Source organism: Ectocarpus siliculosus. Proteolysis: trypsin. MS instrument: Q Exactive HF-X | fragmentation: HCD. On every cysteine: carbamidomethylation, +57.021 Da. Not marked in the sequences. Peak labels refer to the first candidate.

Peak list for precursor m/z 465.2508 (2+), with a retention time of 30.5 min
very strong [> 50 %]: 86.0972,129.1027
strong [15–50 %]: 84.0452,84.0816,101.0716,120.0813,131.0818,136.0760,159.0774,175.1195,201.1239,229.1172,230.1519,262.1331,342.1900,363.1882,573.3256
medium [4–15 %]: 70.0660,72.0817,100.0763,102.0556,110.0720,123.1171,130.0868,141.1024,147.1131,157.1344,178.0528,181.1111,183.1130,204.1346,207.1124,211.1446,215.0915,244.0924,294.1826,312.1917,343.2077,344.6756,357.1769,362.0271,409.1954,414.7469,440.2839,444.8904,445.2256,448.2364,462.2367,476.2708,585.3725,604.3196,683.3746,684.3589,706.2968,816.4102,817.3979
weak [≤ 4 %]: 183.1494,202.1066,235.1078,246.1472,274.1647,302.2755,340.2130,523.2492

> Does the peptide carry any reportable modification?
No, nothing to report.

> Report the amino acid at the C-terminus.
Aspartate (D).

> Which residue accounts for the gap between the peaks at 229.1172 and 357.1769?
They sit 128.0597 apart, and that matches glutamine (Q) (residue mass 128.0586).

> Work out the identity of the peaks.
363.1882,y3 +TKD
476.2708,y4 +L
573.3256,y5 +P
816.4102,y7 +DQ
229.1172,b2 +LD
357.1769,b3 +Q
683.3746,y6-H2O
684.3589,y6-NH3
342.1900,y6-H2O++
201.1239,a2
294.1826,int PLT-H2O
312.1917,int PLT
440.2839,int PLTK
70.0660,immonium P
84.0452,immonium Q-NH3
84.0816,immonium K-NH3
86.0972,immonium L/I
101.0716,immonium Q

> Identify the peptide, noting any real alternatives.
#1 LDQPLTKD - 0.98

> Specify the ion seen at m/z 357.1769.
Peak m/z 357.1769 -> b3: the first 3 residues (LDQ), charge 1+.

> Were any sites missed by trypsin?
Cleavage was missed after K7, for a total of 1.